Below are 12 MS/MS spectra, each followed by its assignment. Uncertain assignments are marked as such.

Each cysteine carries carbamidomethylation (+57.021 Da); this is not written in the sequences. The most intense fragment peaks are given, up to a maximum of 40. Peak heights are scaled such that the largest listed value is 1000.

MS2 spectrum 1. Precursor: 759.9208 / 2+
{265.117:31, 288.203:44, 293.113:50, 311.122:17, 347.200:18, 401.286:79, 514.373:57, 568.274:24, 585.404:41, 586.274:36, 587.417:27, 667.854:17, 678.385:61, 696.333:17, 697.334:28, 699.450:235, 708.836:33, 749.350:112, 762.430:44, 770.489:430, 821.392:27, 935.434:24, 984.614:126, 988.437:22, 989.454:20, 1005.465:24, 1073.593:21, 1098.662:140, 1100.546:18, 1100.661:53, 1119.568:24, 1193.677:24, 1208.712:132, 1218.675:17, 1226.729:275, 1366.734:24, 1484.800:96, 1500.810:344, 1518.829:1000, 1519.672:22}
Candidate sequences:
* YEQNK[hydroxyisobutyryl]ANALLIR, 90%
Observed mass: 1517.827 Da
Assignments: 265.117: a2, 288.203: y2, 293.113: b2, 401.286: y3, 514.373: y4, 585.404: y5, 678.385: y11^2, 699.450: y6, 749.350: b5, 770.489: y7, 984.614: y8, 988.437: b8-NH3, 1005.465: b8, 1098.662: y9, 1100.546: b9-H2O, 1226.729: y10, 1518.829: p

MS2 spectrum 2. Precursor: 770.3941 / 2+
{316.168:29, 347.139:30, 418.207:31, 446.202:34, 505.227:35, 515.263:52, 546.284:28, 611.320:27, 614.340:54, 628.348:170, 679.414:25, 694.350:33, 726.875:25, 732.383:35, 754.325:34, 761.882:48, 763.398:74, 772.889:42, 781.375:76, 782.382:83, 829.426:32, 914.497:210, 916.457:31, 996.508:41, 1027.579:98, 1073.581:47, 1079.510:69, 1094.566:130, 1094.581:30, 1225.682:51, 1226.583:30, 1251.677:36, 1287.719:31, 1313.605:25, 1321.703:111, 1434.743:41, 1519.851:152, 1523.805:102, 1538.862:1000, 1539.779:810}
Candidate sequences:
* SMAGVVK[hydroxyisobutyryl]SM[Oxidation]DATLK, 35%
* something unlisted, 65%
Observed mass: 1538.774 Da
Assignments: 347.139: b4, 446.202: b5, 694.350: y6, 726.875: y13^2, 761.882: p-NH3^2, 781.375: y7, 829.426: b8-NH3, 1094.581: y9, 1321.703: y12, 1434.743: y13-H2O, 1539.779: p

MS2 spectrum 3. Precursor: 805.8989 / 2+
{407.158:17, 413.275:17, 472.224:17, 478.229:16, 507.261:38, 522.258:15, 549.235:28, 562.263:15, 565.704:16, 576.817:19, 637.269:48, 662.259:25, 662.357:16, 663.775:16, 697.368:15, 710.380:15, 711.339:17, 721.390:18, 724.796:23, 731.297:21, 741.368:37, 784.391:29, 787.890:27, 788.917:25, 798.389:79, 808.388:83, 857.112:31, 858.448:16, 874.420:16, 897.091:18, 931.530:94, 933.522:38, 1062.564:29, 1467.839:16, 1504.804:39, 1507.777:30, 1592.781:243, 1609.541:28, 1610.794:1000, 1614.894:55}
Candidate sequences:
* QSADFMPLK[hydroxyisobutyryl]QMTK, 30%
* QSADFMPLKQMTK[hydroxyisobutyryl], 10%
* something unlisted, 60%
Observed mass: 1609.783 Da
Assignments, assuming the first: 507.261: y4, 549.235: b5, 662.259: b6-H2O, 721.390: y5, 931.530: y7, 1062.564: y8, 1610.794: p

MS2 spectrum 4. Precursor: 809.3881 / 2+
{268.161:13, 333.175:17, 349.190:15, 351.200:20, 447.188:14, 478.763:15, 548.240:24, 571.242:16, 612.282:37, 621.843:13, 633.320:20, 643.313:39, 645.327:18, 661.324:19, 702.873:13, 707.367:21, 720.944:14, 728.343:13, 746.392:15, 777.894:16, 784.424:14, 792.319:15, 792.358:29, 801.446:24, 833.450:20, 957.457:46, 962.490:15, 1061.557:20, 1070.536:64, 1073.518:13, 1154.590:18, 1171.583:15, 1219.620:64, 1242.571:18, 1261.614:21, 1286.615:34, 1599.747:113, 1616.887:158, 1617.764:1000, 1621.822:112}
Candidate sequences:
* M[Oxidation]ALDTLMK[hydroxyisobutyryl]CTFGK, 90%
Observed mass: 1616.762 Da
Assignments: 351.200: y3, 447.188: b4, 548.240: b5, 612.282: y5, 643.313: b6-H2O, 661.324: b6, 792.358: b7, 957.457: y7, 1070.536: y8, 1171.583: y9, 1286.615: y10, 1617.764: p

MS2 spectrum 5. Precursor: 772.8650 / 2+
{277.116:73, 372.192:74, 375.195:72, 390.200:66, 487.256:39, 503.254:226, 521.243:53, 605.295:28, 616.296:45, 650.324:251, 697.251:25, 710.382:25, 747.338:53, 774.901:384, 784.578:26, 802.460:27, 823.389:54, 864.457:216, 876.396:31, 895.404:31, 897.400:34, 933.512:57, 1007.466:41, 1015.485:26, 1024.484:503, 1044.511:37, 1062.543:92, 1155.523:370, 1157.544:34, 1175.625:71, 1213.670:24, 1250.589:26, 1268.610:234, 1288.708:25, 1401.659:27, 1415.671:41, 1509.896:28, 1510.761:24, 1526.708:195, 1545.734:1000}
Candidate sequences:
* EFLMCK[hydroxyisobutyryl]FQEAR, 90%
Observed mass: 1543.715 Da
Assignments: 277.116: b2, 372.192: b3-H2O, 375.195: y3, 390.200: b3, 503.254: y4, 521.243: b4, 650.324: y5, 864.457: y6, 895.404: b6, 1007.466: y7-NH3, 1024.484: y7, 1155.523: y8, 1250.589: y9-H2O, 1268.610: y9, 1415.671: y10

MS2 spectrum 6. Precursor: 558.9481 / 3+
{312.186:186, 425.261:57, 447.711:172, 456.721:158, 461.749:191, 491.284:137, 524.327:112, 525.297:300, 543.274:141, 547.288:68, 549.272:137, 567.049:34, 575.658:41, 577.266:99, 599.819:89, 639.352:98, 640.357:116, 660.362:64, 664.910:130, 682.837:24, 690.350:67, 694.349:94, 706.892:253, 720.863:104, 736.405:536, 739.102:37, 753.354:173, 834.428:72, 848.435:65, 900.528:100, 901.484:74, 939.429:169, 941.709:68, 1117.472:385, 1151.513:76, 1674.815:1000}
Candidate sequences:
* DM[Oxidation]K[hydroxyisobutyryl]IYWPDVIHR, 80%
* something unlisted, 20%
Observed mass: 1673.822 Da
Assignments: 425.261: y3, 461.749: y7^2, 491.284: internal K[hydroxyisobutyryl]IY, 524.327: y4, 543.274: y8^2, 599.819: y9^2, 639.352: y5, 706.892: y10^2, 736.405: y6, 753.354: b5, 939.429: b6, 1151.513: b8

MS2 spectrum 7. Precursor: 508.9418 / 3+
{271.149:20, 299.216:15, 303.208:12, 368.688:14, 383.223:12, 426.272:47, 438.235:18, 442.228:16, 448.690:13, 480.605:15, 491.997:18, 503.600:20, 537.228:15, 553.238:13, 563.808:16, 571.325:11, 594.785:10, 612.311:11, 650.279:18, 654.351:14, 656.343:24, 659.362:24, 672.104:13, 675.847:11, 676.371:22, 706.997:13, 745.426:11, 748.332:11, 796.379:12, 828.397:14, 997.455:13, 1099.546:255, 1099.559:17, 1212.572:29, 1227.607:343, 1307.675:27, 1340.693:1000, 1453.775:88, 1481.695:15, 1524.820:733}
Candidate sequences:
* ALLQGK[hydroxyisobutyryl]GDSEHKR, 85%
* something unlisted, 15%
Observed mass: 1523.804 Da
Assignments: 303.208: y2, 426.272: b4, 656.343: y5, 675.847: b12^2, 828.397: y7, 1099.546: y9, 1227.607: y10, 1340.693: y11, 1453.775: y12, 1524.820: p

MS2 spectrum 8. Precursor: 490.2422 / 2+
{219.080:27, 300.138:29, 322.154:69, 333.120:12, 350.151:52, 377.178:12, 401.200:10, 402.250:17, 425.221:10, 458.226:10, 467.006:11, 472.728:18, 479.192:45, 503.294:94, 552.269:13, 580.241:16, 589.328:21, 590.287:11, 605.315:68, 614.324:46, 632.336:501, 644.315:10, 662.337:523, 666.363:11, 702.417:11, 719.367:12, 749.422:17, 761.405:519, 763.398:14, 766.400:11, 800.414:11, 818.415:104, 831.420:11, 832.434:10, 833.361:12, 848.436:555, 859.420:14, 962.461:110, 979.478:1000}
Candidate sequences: not identified
Observed mass: 978.470 Da

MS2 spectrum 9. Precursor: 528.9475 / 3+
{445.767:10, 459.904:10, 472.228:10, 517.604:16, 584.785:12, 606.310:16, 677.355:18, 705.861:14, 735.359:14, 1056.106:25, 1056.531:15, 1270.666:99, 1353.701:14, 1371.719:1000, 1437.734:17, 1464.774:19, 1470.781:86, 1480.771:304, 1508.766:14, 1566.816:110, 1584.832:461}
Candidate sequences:
* NVTK[hydroxyisobutyryl]LAHEFFHR, 90%
Observed mass: 1583.821 Da
Assignments: 472.228: y7^2, 606.310: y4, 677.355: y10-H2O^2, 705.861: b11^2, 735.359: y5, 1056.531: y8, 1270.666: y9, 1353.701: y10-H2O, 1371.719: y10, 1470.781: y11, 1584.832: p

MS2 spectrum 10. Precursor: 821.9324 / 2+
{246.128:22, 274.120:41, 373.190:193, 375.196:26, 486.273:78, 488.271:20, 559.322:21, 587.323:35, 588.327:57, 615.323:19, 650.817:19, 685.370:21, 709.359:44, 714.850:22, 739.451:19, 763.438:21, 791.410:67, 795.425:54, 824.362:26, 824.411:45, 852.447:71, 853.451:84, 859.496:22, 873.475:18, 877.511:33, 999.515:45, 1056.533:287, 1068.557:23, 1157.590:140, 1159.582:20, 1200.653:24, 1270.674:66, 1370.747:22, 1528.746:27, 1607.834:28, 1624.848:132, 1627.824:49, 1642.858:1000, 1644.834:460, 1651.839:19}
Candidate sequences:
* CLVLTGFGGYDK[hydroxyisobutyryl]VK, 75%
* CLVLTGFGGYDKVK[hydroxyisobutyryl], 10%
* something unlisted, 15%
Observed mass: 1641.850 Da
Assignments, assuming the first: 246.128: a2, 274.120: b2, 373.190: b3, 486.273: b4, 587.323: b5, 685.370: y12^2, 791.410: b7, 795.425: y6, 852.447: y7, 999.515: y8, 1056.533: y9, 1157.590: y10, 1270.674: y11, 1642.858: p

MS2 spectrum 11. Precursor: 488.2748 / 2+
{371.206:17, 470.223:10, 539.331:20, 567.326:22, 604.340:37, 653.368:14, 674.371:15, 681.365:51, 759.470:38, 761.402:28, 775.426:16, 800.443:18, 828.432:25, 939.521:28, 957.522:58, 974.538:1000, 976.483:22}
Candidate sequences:
* ESGK[hydroxyisobutyryl]TVIR, 40%
* something unlisted, 60%
Observed mass: 974.535 Da
Assignments: 470.223: b4-H2O, 759.470: y6

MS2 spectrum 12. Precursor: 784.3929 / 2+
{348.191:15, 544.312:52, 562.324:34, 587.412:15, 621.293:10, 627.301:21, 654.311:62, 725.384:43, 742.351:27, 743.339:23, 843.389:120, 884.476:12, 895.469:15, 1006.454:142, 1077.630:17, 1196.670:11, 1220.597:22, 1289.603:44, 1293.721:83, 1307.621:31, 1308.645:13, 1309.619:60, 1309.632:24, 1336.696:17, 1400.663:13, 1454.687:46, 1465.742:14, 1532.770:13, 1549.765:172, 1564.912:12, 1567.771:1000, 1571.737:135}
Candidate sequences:
* LFSK[hydroxyisobutyryl]YTDTMTFK, 90%
Observed mass: 1566.771 Da
Assignments: 348.191: b3, 544.312: b4-H2O, 562.324: b4, 654.311: y10^2, 725.384: b5, 742.351: y6, 843.389: y7, 1006.454: y8, 1220.597: y9, 1289.603: y10-H2O, 1307.621: y10, 1454.687: y11, 1567.771: p

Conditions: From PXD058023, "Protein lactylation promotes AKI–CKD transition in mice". The specimen is from Mus musculus. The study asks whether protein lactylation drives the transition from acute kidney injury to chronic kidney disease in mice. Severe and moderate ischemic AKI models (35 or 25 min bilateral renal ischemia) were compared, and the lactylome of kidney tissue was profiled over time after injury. Proteins were subjected to digestion with trypsin. Measurements were performed with timsTOF Pro as the instrument. Fragment peaks have been charge-reduced to 1+ wherever their charge could be determined.